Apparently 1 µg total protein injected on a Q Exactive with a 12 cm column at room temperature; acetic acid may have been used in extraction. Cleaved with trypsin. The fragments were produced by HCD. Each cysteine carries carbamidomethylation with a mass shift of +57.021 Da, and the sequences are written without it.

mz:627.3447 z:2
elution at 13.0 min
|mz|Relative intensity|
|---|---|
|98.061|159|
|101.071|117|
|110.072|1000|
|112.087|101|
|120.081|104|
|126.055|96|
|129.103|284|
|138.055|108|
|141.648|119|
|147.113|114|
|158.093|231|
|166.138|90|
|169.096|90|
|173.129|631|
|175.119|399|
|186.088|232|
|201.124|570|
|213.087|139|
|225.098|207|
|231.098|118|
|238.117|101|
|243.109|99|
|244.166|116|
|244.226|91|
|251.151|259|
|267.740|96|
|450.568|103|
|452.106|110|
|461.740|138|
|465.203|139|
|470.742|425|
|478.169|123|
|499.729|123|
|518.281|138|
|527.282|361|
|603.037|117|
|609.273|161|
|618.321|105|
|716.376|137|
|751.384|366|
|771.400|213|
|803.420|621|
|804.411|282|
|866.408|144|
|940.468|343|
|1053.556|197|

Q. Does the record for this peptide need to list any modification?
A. No, there is none to report.

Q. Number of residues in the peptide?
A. The peptide has 10 residues.

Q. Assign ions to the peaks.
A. 175.119 -> y1, 716.376 -> y5, 940.468 -> y7, 470.742 -> y7^2, 1053.556 -> y8, 527.282 -> y8^2, 201.124 -> b2, 803.420 -> b7, 158.093 -> y1-17, 461.740 -> y7-18^2, 518.281 -> y8-18^2, 173.129 -> a2, 225.098 -> int. HS, 251.151 -> int. LH, 101.071 -> immonium Q, 110.072 -> immonium H, 112.087 -> immonium R-17

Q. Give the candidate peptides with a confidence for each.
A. TVLHSHQYLR - 0.99

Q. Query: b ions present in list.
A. b2 and b7.

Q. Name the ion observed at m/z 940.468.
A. The m/z 940.468 peak is y7, meaning the last 7 residues (HSHQYLR), charge 1+.

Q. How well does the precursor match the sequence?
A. The theoretical m/z is 627.3411, which gives an error of +5.7 ppm.

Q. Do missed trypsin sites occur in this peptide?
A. It has none.